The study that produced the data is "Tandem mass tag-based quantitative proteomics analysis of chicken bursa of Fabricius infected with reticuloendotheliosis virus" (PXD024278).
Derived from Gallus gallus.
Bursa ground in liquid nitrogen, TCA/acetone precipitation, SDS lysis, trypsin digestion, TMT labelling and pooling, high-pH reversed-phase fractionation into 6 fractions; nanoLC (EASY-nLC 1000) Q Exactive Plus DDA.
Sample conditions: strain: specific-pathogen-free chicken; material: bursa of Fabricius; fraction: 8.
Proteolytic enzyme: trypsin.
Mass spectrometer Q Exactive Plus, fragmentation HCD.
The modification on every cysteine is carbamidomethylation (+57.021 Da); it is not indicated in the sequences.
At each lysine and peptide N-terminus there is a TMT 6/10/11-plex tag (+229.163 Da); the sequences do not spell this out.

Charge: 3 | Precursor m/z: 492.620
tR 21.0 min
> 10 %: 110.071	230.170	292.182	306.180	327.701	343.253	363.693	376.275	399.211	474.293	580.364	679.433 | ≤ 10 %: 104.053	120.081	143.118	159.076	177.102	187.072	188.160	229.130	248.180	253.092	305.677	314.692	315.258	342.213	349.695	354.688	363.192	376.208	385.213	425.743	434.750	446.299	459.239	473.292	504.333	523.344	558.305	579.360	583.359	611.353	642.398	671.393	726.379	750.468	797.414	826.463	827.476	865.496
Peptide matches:
1. IMHDAVGFK [confident]
Mods: only the fixed ones; Formula: C62[13C]8H112N14[15N]2O16S; Neutral mass: 1474.838 Da; Order taken from the database: none
Annotation: 104.053 immonium M | 110.071 immonium H | 120.081 immonium F | 159.076 int DA-CO | 187.072 int DA | 230.170 whole tag | 253.092 int HD | 306.180 b3(2+) | 315.258 a1 | 343.253 b1 | 354.688 b4-H2O(2+) | 363.693 b4(2+) | 376.275 y1 | 399.211 b5(2+) | 446.299 a2 | 474.293 b2 | 523.344 y2 | 580.364 y3 | 583.359 a3 | 611.353 b3 | 679.433 y4 | 726.379 b4 | 750.468 y5 | 797.414 b5 | 865.496 y6